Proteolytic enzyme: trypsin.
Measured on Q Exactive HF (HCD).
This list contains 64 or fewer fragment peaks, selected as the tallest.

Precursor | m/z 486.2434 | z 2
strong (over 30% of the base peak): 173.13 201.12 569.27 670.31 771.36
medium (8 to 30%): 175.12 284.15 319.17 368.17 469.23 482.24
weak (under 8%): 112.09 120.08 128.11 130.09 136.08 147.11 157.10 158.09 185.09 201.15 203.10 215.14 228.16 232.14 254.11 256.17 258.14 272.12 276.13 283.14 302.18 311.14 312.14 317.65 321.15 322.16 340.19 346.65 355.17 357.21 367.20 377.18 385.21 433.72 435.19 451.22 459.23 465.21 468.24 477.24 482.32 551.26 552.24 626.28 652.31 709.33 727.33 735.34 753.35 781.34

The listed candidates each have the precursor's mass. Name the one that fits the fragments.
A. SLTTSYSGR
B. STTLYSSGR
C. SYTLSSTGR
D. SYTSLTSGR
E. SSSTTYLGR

A
Count the b and y ions that match: 8 for A, 4 for B, 2 for C, 3 for D and 2 for E.

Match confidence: almost certain
Peak identities: {"y1": 175.12, "y2": 232.14, "y3": 319.17, "y4": 482.24, "y5": 569.27, "y6": 670.31, "y7": 771.36, "b2": 201.12, "y1-NH3": 158.09, "y4-NH3": 465.21, "y5-H2O": 551.26, "y5-NH3": 552.24, "y5-H2O^2+": 276.13, "y6-H2O": 652.31, "y7-H2O": 753.35, "y7-H2O^2+": 377.18, "y8-H2O^2+": 433.72, "b4-H2O": 385.21, "a2": 173.13, "precursor-H2O^2+": 477.24, "internal TT-H2O": 185.09, "internal TT": 203.10, "internal LT": 215.14, "immonium R-NH3": 112.09, "immonium Y": 136.08}